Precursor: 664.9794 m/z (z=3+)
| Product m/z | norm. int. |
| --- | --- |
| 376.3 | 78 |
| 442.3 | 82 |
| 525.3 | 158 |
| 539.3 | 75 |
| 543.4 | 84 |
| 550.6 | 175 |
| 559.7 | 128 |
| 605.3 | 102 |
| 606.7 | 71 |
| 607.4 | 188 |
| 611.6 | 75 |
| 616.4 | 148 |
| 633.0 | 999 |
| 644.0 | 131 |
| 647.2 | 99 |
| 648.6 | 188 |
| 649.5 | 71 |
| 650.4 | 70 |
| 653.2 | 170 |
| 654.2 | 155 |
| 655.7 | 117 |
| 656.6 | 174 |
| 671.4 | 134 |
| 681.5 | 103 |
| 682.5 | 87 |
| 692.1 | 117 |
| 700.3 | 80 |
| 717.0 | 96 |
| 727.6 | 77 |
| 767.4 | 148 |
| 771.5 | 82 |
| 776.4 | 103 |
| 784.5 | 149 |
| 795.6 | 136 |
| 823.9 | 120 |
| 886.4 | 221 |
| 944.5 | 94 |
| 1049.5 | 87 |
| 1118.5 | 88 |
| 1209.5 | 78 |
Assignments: y5 = 543.4 | y6 = 671.4 | y7 = 784.5 | y8 = 944.5 | y11^2 = 647.2 | y13^2 = 776.4 | b2 = 442.3 | b4 = 700.3 | b5 = 771.5 | b6 = 886.4 | b7 = 1049.5 | b8 = 1209.5 | b8^2 = 605.3 | b12^2 = 823.9 | b10-H2O^2 = 717.0 | b7^2 or y5-H2O = 525.3
Putative peptide: (tmt)-DPEEADYC(cam)IQT(-h2o)LDGR [65%] or (tmt)-DPEEADYC(cam)IQTLD(-h2o)GR [20%]
Same sequence; the site is what is uncertain.
Protein: 17S U2 SnRNP complex component HTATSF1 (HTATSF1, O43719)
Observed mass: 1991.916 Da

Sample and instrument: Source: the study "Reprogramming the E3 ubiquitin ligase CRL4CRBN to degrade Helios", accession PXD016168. organism=Homo sapiens. Conditions of this sample: run type: fraction series; strain: Jurkat; material: cells; health: T-cell acute lymphoblastic leukemia cell line; time: 4 hours; tmt channels: vehicle (DMSO) x3, ALV1 1 µM, ALV2 1 µM; fraction: 11. The proteins had been digested by trypsin. Fragment spectra were generated by CID and measured on Orbitrap Fusion Lumos. Fragments were measured at unit resolution, so match them within 0.5 m/z.